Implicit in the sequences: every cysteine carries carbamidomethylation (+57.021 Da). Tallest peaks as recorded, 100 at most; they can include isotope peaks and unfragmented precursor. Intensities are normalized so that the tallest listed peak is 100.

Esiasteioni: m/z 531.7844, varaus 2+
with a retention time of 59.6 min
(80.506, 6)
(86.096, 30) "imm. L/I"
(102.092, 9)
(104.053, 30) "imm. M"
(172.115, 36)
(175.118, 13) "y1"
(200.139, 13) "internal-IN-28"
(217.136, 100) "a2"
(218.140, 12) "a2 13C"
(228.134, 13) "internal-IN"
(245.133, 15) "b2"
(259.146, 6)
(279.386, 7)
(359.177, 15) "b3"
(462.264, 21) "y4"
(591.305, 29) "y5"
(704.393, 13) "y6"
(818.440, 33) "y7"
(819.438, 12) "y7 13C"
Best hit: MINIESVTR
Assignment confidence: 99%
Formula: C44H79N13O15S; Error: +0.3 ppm; Taxon: Streptococcus pneumoniae; Neutral mass: 1061.554 Da

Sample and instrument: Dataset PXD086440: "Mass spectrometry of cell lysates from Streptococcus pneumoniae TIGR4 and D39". Species in the dataset: Streptococcus pneumoniae TIGR4 and Streptococcus pneumoniae D39. Conditions of this sample: strain: D39; genotype: wild type; material: cell lysate; extract: size-exclusion fractions 4-5, >10 kDa, SDS-PAGE band. Proteins were proteolysed with trypsin. The instrument used was Q Exactive HF.